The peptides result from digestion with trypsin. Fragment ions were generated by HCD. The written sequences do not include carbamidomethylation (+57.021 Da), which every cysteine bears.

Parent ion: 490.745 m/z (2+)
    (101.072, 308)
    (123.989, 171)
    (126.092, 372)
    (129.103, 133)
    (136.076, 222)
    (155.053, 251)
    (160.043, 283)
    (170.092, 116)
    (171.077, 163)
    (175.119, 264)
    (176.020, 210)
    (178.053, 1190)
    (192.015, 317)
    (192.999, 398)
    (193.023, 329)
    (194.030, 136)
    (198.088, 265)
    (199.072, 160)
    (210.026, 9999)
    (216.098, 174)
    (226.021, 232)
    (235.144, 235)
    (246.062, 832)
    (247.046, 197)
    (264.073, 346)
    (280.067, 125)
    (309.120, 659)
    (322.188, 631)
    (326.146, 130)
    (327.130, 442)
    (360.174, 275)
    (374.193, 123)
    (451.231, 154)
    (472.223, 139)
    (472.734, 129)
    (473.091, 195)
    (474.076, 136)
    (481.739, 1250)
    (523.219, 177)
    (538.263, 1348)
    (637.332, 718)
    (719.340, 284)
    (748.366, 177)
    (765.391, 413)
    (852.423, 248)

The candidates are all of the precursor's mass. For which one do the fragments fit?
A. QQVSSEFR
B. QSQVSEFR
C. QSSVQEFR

QSQVSEFR, candidate B. Matching the b and y ions to the spectrum gives 5 for A, 8 for B and 6 for C.

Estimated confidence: 99%
Explained peaks: 101.07 a1 | 175.12 y1 | 198.09 b2-H2O | 199.07 b2-NH3 | 216.10 b2 | 322.19 y2 | 326.15 b3-H2O | 327.13 b3-NH3 | 374.19 y6-H2O++ | 451.23 y3 | 481.74 precursor-H2O++ | 538.26 y4 | 637.33 y5 | 748.37 y6-NH3 | 765.39 y6 | 852.42 y7